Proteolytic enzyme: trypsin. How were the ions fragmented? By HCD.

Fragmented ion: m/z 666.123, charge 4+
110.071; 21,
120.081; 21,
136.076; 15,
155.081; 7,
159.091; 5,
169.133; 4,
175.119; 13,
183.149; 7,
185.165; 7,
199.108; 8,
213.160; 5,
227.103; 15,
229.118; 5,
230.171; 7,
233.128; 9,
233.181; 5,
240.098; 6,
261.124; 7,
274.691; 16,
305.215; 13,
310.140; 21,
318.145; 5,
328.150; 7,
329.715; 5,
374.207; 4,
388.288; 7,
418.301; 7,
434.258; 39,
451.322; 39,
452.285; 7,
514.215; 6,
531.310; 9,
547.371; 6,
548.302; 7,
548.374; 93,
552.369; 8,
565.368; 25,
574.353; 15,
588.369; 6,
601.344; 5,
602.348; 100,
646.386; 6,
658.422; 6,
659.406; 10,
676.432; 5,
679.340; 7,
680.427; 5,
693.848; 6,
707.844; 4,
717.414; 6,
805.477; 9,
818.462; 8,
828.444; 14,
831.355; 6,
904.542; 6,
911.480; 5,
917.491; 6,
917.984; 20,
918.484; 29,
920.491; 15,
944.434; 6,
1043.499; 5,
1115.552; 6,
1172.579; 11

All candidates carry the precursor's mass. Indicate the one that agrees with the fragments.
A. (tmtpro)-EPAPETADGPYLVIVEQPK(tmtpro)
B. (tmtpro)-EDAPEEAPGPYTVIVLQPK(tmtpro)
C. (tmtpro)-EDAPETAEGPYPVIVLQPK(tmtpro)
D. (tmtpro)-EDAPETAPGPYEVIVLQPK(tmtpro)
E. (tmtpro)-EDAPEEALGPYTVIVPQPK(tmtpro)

Choose A, (tmtpro)-EPAPETADGPYLVIVEQPK(tmtpro).

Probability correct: 0.99
Peaks accounted for: {"136.076": "imm. Y", "155.081": "int GP", "185.165": "int LV-CO", "199.108": "int PE-CO", "213.160": "int LV", "227.103": "int PE", "229.118": "int VE", "233.128": "int PY-CO", "261.124": "int PY", "274.691": "y2++", "305.215": "intact tag", "310.140": "int PET-H2O", "318.145": "int GPY", "328.150": "int PET", "374.207": "int PYL", "434.258": "b1+", "451.322": "y1+", "514.215": "int PETAD", "531.310": "b2+", "548.374": "y2+", "574.353": "a3+", "602.348": "b3+", "658.422": "y3-H2O+", "659.406": "y3-NH3+", "676.432": "y3+", "805.477": "y4+", "828.444": "b5+", "904.542": "y5+", "911.480": "b6-H2O+", "1115.552": "b8+", "1172.579": "b9+"}